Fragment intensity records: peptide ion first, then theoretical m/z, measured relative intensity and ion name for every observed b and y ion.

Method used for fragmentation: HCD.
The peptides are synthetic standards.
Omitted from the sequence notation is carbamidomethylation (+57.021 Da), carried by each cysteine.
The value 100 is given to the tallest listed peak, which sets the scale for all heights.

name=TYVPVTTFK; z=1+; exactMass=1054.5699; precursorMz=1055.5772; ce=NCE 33
 ProductMz     height        ion
================================
   147.113          4         y1
   265.118         28         b2
   294.181         11         y2
   364.187          9         b3
   395.229         17         y3
   461.239          6         b4
   496.277         35         y4
   560.308          2         b5
   595.345          3         y5
   661.356          2         b6
   692.398        100         y6
   762.403          1         b7
   791.466         10         y7
   909.472          1         b8
   954.529          1         y8

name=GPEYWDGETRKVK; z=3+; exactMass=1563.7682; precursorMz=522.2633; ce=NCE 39
 ProductMz     height        ion
================================
   147.113        100         y1
   155.081         60         b2
   246.181         17         y2
   284.124         29         b3
   409.248         16       y7++
   466.762         13       y8++
   559.801         21       y9++
   631.425         13         y5
   641.333         22      y10++
   705.854          6      y11++
   817.489         44         y7
   932.516         36         y8
  1118.595          9         y9

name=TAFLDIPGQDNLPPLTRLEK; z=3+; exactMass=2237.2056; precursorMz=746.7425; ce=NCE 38
 ProductMz     height        ion
================================
   147.113          4         y1
   173.092         34         b2
   320.160         23         b3
   389.239          1         y3
   428.766          6       y7++
   433.245          2         b4
   477.293         14       y8++
   545.341          3         y4
   548.271          8         b5
   646.388          6         y5
   712.399          1      y12++
   740.910          2      y13++
   759.472          2         y6
   789.436         27      y14++
   845.978          3      y15++
   856.525         22         y7
   903.491          1      y16++
   953.578        100         y8
  1066.662          6         y9
  1180.705          8        y10
  1295.732          6        y11
  1480.812          4        y13
  1577.865          8        y14

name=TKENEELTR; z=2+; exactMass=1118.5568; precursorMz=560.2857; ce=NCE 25
 ProductMz     height        ion
================================
   175.119         15         y1
   230.150         42         b2
   276.167          5         y2
   359.193          5         b3
   389.251          4         y3
   509.762         24       y8++
   518.293         10         y4
   761.379         21         y6
   890.421        100         y7